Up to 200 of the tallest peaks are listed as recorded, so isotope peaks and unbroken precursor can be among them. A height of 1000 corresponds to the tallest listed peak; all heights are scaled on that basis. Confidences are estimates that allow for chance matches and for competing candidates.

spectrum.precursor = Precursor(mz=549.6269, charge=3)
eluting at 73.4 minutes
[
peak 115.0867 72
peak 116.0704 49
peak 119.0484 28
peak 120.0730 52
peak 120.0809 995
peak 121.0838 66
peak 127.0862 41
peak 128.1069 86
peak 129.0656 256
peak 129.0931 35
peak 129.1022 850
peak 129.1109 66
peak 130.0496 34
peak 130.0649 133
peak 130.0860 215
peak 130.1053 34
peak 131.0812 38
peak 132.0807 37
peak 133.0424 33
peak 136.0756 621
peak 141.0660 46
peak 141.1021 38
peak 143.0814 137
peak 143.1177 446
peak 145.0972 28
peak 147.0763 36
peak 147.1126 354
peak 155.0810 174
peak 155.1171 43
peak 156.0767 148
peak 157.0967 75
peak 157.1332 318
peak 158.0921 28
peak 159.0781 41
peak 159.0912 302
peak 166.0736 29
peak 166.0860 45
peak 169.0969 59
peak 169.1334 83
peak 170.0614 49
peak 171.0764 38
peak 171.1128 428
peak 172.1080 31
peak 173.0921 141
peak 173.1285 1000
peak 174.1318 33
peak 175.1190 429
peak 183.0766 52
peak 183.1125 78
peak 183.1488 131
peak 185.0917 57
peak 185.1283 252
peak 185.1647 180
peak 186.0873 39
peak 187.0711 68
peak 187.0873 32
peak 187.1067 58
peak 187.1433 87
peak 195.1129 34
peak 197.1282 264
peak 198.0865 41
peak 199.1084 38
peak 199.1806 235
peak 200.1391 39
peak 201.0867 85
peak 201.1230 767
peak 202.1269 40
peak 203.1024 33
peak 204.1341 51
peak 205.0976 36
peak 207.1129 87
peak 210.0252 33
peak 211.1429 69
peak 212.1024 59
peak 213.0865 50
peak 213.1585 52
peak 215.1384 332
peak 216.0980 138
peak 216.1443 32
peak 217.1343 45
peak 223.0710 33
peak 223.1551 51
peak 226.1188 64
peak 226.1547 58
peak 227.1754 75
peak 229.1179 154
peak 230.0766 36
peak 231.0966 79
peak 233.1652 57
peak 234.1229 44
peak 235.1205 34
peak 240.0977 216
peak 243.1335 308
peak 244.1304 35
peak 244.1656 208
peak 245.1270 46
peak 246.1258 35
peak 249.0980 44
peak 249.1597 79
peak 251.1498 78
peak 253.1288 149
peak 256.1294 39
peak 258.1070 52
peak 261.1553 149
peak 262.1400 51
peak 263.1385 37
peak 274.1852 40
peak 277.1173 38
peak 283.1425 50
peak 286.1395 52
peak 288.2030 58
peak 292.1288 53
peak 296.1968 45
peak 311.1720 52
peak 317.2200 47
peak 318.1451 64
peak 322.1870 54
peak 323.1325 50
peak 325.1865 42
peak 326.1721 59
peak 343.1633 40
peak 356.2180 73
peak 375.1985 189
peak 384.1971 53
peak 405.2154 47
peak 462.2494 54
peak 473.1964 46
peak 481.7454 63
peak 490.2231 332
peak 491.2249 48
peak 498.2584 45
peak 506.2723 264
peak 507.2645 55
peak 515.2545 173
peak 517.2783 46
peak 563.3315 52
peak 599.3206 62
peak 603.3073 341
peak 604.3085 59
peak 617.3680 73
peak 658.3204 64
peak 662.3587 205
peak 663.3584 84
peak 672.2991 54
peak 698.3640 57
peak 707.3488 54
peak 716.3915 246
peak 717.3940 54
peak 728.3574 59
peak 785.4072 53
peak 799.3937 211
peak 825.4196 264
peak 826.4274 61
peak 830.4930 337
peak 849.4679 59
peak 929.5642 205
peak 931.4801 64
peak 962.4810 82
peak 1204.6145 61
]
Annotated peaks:
ion	m/z
y1	147.11
y2	261.16
y2(2+)	131.08
y3	375.20
y4	490.22
y5	603.31
b2	201.12
b9	931.48
y1-H2O	129.10
y1-NH3	130.09
y2-NH3	244.13
y4-NH3	473.20
y12-H2O(2+)	658.32
b2-H2O	183.11
b3-H2O	296.20
b7-H2O	698.36
b8-H2O	785.41
a2	173.13
internal-LDN	343.16
a2 13C	174.13
b2 13C	202.13
y4 13C	491.22
y5 13C	604.31
Possible identities:
1. VTLTEATSQLLDNNK: 99%
Modified residues: none | Bonds covered: 7 of 14 | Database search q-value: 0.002 | From protein: Isocitrate dehydrogenase (NADP(+)) (PANT1444_LOCUS1262, A0A7S0H6H7) | Residues: 657-671 | Precursor neutral mass: 1645.859 Da | Order not fixed by the main ion series: V1-T2, L3-Q9

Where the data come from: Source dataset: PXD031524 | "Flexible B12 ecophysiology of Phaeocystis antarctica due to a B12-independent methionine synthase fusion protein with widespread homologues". This one is from Phaeocystis antarctica. The digesting enzyme was trypsin. Mass spectrometer: Q Exactive.